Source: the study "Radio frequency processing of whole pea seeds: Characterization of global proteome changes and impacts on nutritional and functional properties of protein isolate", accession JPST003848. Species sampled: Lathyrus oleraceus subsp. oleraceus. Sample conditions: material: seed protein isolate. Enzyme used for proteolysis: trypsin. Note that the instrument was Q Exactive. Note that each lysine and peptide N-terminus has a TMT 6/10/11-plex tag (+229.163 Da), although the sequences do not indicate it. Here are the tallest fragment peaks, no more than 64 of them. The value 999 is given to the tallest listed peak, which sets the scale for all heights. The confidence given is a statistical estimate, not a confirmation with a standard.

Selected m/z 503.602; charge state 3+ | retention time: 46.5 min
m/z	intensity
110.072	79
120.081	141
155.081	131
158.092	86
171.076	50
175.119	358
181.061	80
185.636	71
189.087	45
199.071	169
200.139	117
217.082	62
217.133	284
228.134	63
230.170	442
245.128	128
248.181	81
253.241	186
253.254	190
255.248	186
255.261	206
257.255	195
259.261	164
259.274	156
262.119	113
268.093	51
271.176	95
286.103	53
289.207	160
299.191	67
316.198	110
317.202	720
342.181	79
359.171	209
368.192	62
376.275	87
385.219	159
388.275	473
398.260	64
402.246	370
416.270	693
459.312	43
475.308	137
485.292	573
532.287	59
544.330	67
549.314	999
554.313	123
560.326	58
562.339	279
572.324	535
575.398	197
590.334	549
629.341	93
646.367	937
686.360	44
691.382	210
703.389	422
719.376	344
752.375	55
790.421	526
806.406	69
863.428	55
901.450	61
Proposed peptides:
1. SVSSESGPFNLR	0.99
PTMs: only the fixed ones | Formula: C62[13C]4H106N17[15N]O22 | Calculated mass: 1507.7834 Da
Fragment annotation: immonium F (120.081); int. GP (155.081); y1-NH3 (158.092); y1 (175.119); int. SE-CO (189.087); int. SE-H2O (199.071); int. NL-CO (200.139); int. SE (217.082); int. PF-CO (217.133); int. NL (228.134); whole tag (230.170); int. PF (245.128); int. FN (262.119); y2-NH3 (271.176); a1 (289.207); b1 (317.202); int. PFN (359.171); y3-NH3 (385.219); a2 (388.275); b2-H2O (398.260); y3 (402.246); b2 (416.270); a3 (475.308); b3-H2O (485.292); y4-NH3 (532.287); y4 (549.314); a4 (562.339); b4-H2O (572.324); b4 (590.334); y5-NH3 (629.341); y5 (646.367); y6-NH3 (686.360); a5 (691.382); y6 (703.389); b5 (719.376); y7 (790.421); b6 (806.406); b7 (863.428); y8-H2O (901.450)